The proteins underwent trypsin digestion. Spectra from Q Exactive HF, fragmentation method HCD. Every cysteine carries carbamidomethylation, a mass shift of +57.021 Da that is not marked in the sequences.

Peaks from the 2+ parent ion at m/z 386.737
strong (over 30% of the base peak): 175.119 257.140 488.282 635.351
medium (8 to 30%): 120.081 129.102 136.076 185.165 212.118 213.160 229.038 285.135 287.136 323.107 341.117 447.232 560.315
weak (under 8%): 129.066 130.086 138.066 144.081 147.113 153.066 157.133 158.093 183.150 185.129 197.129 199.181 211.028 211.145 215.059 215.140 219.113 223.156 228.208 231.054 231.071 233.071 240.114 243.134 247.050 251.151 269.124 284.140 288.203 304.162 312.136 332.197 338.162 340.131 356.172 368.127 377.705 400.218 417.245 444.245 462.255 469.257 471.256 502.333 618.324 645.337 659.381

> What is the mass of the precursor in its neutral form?
It comes to 771.459 Da, via (m/z − 1.00728) × 2.

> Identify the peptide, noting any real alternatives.
IVLGSQR
Assignment confidence: 0.90
Close rivals: none found

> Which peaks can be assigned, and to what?
158.093 y1-NH3 | 175.119 y1 | 185.165 a2 | 213.160 b2 | 447.232 y4 | 560.315 y5 | 659.381 y6

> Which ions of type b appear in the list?
b2.

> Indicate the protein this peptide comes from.
Pyridoxal kinase (PDXK, O00764), residues 200 to 206.

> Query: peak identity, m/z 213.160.
The ion observed at m/z 213.160 is b2. It represents the first 2 residues (IV), charge 1+.